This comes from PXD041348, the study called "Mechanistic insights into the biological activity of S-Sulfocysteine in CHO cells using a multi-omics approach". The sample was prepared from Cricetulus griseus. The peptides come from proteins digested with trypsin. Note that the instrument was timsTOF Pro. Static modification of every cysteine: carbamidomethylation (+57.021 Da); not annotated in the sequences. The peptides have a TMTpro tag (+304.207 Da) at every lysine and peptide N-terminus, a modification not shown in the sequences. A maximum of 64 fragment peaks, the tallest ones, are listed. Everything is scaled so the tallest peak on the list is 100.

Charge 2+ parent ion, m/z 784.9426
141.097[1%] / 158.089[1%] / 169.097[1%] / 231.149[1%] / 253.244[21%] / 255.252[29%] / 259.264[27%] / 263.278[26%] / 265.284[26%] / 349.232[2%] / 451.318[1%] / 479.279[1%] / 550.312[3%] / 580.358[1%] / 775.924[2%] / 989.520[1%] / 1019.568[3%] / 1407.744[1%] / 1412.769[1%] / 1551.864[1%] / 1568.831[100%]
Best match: SSAPAAAEEK (confidence 85%)
Molecular formula: C55[13C]14H115N13[15N]4O23
Calculated monoisotopic mass: 1567.8703 Da
Precursor error: +0.2 ppm
Intensity explained: 5%
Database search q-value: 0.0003
Protein: Large ribosomal subunit protein P2 (Rplp2, G3I3H2)
Position in protein: 85-94
Measured neutral mass: 1567.871 Da
Order not shown by the fragments: S1-S2, P4-E8
Peak assignments: y1 451.32; b2 479.28; b3 550.31; y2 580.36; parent-18^2+ 775.92; b8 989.52; y7 1019.57